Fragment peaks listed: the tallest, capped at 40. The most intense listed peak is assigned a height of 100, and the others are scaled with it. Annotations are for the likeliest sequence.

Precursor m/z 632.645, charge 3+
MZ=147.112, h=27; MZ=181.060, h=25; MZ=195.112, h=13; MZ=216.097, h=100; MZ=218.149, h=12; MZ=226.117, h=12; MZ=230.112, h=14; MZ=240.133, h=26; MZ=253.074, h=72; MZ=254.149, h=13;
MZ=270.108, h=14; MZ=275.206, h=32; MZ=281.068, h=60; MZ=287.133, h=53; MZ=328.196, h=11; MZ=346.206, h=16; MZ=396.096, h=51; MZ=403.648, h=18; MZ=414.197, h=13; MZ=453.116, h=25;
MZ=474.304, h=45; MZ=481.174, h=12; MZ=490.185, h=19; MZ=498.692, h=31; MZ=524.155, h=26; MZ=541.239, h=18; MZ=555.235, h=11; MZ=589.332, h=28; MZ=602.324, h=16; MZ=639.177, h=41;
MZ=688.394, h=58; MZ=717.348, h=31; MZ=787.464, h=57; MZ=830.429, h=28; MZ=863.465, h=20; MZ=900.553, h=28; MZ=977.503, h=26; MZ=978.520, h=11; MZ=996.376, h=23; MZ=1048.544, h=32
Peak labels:
m/z 147.112: y(1)
m/z 230.112: int TQ
m/z 253.074: a(2)
m/z 275.206: y(2)
m/z 281.068: b(2)
m/z 328.196: int AQK
m/z 396.096: b(3)
m/z 414.197: int VDAQ
m/z 453.116: b(4)
m/z 474.304: y(4)
m/z 490.185: b(9)-NH3++
m/z 498.692: b(9)++
m/z 524.155: b(5)
m/z 555.235: b(10)++
m/z 589.332: y(5)
m/z 639.177: b(6)
m/z 688.394: y(6)
m/z 787.464: y(7)
m/z 900.553: y(8)
m/z 996.376: b(9)
Matches: {"C(pyrocam)HDGADKTQIVVDAQKK": "75%", "something else": "25%"}

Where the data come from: The biological material was derived from Nitrospira moscoviensis. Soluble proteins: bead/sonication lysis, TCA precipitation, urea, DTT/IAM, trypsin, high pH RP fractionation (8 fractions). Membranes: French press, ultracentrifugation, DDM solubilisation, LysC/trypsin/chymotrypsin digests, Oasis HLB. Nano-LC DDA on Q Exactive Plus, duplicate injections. Sample conditions: run type: fraction series; strain: M-1; genome: NZ_CP011801.1; material: cells; medium: NOB mineral salts medium with nitrite; setting: membrane bioreactor, steady state; extract: soluble protein fraction, high pH reversed-phase fractionated; fraction: high pH fraction 3. The digestion used trypsin.